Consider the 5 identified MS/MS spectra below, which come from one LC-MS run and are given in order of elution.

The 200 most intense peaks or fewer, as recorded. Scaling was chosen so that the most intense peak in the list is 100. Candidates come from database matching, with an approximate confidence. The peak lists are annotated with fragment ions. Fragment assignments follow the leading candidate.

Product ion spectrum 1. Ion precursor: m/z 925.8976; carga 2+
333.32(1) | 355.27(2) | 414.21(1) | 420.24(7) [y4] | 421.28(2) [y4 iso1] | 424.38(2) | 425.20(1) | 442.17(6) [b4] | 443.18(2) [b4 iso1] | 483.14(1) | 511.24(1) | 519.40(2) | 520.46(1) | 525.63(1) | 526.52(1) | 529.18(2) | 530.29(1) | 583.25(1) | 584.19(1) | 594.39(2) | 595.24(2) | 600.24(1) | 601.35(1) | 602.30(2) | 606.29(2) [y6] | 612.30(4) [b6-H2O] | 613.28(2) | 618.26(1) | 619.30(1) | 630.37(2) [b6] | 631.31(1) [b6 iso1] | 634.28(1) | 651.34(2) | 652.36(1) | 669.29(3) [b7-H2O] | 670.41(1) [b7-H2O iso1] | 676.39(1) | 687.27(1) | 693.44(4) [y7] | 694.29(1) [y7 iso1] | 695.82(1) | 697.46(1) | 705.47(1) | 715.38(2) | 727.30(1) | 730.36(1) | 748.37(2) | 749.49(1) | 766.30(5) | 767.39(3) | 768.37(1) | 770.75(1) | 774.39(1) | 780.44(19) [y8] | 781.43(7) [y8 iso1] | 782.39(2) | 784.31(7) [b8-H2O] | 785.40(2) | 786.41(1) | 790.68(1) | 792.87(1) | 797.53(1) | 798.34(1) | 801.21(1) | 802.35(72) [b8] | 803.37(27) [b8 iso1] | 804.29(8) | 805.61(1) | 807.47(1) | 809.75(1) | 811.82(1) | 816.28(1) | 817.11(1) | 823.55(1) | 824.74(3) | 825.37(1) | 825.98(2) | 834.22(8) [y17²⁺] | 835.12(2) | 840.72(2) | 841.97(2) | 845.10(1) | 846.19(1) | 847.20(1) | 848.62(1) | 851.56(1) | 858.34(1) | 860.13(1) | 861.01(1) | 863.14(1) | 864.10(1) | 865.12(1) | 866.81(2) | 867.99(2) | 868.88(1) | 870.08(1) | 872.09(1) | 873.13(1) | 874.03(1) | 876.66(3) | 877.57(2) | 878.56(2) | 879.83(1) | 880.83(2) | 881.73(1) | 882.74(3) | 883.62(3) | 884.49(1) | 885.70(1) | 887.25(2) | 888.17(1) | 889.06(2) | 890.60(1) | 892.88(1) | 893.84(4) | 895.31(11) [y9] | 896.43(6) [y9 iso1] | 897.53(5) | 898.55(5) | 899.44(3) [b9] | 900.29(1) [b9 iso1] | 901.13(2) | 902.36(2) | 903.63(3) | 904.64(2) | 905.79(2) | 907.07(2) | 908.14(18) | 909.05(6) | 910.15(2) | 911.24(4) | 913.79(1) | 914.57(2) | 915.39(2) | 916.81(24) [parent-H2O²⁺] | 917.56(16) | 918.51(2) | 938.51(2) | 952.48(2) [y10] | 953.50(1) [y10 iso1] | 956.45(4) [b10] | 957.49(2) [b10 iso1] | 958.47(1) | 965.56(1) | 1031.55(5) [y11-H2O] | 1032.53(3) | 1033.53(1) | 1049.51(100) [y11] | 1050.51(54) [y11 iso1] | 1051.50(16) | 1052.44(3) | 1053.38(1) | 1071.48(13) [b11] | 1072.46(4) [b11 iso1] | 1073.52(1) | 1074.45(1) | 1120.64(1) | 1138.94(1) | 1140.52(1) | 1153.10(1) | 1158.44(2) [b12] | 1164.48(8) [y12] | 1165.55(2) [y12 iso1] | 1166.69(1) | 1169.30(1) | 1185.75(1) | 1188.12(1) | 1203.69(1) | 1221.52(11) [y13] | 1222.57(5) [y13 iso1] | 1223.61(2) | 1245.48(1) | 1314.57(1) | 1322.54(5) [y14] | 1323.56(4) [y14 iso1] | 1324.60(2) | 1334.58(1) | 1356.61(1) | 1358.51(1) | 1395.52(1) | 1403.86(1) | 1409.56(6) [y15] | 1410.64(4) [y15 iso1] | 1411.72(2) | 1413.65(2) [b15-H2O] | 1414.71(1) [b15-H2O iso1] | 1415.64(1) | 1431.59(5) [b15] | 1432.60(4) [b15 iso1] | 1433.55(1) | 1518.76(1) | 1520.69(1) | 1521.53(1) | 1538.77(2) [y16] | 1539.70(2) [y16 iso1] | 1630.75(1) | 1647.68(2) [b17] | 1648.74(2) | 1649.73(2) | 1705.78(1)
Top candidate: SPQESTGDPGN[Deamidated]SSSVSEGK
How sure: 98%
Chemical formula: C72H115N21O36; Share of listed intensity explained: 63%; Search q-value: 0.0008

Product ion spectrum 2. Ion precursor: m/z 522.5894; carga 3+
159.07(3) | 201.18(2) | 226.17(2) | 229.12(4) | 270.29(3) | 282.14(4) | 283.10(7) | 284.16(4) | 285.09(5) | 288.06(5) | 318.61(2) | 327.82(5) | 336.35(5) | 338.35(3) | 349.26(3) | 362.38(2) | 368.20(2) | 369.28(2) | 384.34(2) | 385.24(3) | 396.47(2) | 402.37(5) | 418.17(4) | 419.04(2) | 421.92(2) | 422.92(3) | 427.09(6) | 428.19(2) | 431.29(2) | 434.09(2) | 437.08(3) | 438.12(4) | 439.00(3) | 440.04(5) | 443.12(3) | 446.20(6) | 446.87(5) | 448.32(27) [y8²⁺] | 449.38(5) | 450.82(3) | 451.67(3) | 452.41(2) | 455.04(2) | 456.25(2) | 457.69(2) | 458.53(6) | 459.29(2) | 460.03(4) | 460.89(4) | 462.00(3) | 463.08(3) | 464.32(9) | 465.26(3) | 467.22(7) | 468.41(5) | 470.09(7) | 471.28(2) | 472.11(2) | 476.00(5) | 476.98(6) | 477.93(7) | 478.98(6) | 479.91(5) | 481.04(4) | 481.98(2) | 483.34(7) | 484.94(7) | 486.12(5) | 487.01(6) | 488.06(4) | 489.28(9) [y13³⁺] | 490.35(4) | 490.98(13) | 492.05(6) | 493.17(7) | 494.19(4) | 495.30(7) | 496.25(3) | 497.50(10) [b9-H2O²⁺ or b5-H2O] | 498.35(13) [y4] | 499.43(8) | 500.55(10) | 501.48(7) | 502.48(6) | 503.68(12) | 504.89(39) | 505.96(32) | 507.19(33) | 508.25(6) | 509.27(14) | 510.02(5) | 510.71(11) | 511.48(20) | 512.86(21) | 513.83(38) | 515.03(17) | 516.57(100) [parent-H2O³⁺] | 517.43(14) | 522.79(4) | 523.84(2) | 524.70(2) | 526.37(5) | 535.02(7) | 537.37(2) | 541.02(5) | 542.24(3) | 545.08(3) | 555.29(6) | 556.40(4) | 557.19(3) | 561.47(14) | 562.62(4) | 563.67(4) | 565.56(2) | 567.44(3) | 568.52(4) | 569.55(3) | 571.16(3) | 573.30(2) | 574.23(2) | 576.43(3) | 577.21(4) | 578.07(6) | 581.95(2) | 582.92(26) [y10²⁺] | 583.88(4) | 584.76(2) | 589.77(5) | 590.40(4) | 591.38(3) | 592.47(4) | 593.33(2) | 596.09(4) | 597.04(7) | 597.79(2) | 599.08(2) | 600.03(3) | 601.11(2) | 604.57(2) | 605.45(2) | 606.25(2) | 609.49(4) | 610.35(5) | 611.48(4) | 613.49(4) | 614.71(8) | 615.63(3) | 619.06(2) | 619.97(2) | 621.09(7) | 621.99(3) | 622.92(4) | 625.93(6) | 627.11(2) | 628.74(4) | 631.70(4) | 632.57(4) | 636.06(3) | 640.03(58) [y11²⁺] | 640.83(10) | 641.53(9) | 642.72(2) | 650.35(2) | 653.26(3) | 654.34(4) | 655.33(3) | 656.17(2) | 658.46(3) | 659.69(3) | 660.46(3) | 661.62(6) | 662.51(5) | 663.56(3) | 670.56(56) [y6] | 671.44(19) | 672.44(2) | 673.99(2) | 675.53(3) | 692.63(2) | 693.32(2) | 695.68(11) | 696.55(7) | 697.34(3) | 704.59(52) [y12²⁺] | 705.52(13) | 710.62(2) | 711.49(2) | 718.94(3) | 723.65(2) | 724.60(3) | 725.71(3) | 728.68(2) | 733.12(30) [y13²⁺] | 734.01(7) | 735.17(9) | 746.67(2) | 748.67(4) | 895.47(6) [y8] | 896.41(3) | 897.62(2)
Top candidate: TGENLRPQN[Deamidated]GSTYK
How sure: 98%
Chemical formula: C65H104N20O25; Share of listed intensity explained: 28%; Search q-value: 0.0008

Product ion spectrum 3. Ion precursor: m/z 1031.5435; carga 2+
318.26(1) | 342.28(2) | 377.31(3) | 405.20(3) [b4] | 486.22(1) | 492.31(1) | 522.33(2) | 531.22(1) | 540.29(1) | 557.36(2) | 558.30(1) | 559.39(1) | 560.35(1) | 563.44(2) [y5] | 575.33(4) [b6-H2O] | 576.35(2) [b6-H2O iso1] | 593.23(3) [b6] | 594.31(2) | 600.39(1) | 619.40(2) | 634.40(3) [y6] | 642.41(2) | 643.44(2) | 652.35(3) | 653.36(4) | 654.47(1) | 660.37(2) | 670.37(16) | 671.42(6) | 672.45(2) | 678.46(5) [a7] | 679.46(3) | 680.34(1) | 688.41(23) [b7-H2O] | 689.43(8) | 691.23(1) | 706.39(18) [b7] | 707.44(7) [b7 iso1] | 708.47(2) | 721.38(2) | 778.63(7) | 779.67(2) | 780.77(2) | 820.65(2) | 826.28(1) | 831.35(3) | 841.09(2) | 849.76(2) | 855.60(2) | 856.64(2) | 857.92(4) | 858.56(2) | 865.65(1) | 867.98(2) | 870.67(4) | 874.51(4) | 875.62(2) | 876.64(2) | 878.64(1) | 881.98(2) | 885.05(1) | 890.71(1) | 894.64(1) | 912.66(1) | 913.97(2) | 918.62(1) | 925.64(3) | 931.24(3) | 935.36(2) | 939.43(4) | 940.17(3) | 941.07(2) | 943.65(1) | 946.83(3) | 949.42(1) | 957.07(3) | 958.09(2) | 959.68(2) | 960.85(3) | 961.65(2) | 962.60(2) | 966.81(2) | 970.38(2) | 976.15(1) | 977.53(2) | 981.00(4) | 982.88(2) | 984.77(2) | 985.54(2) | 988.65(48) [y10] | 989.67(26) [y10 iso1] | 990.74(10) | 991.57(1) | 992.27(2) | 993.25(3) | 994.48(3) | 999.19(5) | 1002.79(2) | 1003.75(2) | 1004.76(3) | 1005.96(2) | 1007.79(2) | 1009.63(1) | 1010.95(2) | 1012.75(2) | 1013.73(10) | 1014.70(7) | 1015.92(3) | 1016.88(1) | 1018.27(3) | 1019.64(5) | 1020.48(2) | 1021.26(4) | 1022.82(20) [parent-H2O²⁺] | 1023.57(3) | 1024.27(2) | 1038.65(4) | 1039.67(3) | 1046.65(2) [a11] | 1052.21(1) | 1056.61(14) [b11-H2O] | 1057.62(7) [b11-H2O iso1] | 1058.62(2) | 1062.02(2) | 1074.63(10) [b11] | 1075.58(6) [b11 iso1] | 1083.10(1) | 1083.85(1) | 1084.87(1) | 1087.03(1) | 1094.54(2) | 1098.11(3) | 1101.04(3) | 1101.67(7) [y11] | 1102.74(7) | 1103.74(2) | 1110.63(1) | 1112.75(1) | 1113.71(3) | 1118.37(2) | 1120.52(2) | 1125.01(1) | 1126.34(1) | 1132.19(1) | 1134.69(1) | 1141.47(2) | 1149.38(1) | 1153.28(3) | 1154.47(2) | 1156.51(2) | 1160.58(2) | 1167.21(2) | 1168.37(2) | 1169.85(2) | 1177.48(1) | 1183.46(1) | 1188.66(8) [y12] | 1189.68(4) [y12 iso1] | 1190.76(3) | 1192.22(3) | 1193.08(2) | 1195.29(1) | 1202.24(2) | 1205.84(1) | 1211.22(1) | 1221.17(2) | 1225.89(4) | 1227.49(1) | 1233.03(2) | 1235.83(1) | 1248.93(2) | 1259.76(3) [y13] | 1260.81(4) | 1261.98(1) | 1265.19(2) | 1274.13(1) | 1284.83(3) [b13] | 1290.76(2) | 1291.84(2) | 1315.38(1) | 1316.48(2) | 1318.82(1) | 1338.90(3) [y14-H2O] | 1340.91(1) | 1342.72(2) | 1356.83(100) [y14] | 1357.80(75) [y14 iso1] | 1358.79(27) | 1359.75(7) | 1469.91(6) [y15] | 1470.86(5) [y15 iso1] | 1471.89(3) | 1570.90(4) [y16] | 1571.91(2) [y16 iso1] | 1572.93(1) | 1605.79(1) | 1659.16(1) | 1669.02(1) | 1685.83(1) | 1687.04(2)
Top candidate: SPYGSTLPASLPLGSASVTTR
How sure: 98%
Chemical formula: C90H148N24O31; Share of listed intensity explained: 50%; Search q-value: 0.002

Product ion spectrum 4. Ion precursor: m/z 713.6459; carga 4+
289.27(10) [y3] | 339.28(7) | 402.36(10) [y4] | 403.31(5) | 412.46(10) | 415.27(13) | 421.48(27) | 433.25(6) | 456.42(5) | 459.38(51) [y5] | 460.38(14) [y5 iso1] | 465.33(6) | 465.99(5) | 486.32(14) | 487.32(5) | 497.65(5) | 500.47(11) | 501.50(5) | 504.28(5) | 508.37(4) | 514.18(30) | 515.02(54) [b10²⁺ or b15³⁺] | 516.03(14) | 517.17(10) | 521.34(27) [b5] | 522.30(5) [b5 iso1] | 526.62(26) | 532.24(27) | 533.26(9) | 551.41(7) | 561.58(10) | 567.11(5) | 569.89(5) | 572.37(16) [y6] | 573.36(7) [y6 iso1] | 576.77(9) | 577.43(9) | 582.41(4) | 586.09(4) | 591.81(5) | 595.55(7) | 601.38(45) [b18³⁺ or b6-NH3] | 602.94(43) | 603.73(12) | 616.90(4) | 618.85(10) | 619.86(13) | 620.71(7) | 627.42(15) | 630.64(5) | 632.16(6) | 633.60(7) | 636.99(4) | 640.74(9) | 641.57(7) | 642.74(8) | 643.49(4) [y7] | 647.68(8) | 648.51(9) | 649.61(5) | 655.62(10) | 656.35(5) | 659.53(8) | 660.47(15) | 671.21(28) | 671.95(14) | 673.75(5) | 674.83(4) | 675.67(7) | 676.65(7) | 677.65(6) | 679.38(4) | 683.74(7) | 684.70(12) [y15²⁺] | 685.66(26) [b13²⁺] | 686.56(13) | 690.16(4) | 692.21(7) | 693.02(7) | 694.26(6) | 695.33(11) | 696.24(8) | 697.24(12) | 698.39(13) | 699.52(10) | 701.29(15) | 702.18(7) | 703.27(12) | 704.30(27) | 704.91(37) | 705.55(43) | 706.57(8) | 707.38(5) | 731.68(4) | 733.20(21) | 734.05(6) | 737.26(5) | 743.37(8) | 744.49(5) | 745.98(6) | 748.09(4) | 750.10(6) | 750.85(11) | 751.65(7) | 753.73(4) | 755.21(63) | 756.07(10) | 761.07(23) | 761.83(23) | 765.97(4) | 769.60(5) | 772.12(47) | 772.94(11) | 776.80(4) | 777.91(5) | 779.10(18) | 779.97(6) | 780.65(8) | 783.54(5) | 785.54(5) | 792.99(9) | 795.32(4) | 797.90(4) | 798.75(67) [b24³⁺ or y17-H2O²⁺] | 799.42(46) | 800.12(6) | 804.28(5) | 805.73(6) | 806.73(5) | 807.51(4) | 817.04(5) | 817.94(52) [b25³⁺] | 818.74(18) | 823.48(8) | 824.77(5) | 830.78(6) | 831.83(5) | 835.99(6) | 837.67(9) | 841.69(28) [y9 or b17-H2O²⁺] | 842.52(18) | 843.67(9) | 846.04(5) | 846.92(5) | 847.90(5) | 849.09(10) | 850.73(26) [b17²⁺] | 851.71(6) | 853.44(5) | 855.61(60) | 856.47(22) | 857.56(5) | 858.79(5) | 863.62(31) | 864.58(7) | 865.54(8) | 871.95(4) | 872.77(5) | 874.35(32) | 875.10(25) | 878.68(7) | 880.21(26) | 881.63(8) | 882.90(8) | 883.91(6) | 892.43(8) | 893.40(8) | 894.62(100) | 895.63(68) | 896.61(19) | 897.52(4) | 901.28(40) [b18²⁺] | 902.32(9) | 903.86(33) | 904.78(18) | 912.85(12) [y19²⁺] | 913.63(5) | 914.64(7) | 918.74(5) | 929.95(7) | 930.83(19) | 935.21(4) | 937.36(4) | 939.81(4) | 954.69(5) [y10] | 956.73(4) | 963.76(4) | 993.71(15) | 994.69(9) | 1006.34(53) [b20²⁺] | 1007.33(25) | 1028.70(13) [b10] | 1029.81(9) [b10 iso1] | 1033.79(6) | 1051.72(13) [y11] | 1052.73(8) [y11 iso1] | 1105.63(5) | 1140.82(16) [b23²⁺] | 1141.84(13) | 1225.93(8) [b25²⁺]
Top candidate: RGHAVPPTLVPLMN[Deamidated]GSATPLPTALGLGGR
How sure: 85%
Close rivals: something else - 15%
Chemical formula: C126H211N37O36S; Share of listed intensity explained: 23%; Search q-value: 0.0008

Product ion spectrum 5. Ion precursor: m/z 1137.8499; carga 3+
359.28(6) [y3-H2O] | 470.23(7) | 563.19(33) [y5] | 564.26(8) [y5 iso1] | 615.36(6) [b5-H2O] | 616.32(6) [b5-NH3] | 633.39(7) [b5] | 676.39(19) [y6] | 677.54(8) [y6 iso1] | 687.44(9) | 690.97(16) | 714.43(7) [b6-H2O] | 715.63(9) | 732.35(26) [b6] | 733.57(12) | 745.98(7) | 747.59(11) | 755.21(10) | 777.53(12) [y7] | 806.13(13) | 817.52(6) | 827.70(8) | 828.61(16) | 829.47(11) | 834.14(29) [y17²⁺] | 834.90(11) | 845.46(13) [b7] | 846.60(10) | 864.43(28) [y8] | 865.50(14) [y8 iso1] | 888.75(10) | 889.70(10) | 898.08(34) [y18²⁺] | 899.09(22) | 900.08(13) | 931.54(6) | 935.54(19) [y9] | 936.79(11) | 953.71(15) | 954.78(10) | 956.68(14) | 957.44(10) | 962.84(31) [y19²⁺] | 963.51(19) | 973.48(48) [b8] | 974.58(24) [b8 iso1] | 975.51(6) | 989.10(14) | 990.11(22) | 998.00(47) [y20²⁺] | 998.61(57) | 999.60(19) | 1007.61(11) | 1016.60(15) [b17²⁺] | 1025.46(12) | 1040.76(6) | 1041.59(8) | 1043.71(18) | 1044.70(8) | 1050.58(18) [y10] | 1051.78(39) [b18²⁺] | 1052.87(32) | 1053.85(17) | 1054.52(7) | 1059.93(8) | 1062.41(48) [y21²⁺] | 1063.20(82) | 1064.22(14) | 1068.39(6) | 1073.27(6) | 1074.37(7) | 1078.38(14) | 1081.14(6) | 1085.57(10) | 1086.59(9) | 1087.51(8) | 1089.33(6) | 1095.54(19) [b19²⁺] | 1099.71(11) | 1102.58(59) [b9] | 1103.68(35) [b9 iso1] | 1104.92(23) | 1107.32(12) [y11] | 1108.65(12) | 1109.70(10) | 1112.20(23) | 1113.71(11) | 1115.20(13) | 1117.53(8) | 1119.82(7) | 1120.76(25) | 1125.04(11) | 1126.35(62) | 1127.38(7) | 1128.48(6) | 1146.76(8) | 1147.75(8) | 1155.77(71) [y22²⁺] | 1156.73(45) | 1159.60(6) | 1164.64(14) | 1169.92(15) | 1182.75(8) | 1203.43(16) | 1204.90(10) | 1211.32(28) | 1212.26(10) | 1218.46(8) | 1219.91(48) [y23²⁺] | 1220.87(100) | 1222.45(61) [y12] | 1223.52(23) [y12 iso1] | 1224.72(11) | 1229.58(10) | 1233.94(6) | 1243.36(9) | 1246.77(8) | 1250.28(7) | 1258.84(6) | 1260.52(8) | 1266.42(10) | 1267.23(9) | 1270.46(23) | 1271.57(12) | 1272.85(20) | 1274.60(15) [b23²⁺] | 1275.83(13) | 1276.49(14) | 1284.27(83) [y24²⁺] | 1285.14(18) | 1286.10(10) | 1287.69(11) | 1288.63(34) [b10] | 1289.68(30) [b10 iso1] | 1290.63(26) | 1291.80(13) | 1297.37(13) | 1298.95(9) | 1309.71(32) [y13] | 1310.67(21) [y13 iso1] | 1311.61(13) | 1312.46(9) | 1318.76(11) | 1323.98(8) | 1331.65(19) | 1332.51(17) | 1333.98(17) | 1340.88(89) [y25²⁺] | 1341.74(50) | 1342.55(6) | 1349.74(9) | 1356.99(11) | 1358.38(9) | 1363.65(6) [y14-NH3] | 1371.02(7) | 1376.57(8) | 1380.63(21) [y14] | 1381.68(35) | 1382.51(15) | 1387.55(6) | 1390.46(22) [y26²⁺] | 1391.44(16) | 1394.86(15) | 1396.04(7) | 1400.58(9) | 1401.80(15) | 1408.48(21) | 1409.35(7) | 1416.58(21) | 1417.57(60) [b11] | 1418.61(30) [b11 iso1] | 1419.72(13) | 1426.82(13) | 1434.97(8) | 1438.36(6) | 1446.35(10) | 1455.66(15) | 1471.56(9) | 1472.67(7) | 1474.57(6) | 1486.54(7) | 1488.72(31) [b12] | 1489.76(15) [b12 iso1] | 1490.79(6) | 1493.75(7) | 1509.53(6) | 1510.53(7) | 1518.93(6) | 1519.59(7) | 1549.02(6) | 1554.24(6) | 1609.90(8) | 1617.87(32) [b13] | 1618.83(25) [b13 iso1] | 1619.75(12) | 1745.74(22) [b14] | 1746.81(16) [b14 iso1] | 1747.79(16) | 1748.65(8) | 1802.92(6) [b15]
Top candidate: FNLEEVLQEWEAEQGTQASN[Deamidated]GDASTLGEETK
How sure: 90%
Chemical formula: C144H219N37O59; Share of listed intensity explained: 42%; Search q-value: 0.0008

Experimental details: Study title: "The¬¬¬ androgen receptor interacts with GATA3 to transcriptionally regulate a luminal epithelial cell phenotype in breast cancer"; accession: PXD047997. organism=Homo sapiens. The proteins underwent trypsin digestion. MS/MS on LTQ Orbitrap Velos, fragmentation by CID. Fragment m/z values are accurate only to about 0.5.